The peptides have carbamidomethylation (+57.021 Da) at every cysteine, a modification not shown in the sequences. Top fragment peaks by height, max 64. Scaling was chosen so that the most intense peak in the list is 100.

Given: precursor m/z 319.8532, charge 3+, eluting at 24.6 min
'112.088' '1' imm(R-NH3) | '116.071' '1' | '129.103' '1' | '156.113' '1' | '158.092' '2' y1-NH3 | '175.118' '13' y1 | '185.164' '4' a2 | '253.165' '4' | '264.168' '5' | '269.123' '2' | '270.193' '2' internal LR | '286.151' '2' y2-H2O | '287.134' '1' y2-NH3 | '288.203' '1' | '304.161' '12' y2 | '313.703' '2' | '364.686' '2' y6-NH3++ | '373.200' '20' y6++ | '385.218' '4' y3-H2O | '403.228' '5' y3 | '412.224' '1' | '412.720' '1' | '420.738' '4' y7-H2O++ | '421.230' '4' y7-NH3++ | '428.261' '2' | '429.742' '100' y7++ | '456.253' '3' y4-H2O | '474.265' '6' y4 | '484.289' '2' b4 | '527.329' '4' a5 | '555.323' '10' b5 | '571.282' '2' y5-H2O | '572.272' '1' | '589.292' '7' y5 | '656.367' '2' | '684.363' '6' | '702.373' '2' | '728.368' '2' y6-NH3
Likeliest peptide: VLRDAVER [0.99]
Modified residues: none
Formula: C40H72N14O13
Precursor error: -2.7 ppm
Bonds covered: 7 of 7
Protein: Tetratricopeptide repeat protein 7A (TTC7A, Q9ULT0)
Residues: 801-808
Observed mass: 956.538 Da

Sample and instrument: The sample was prepared from Homo sapiens. Protease for the digest: trypsin. Fragmentation | HCD.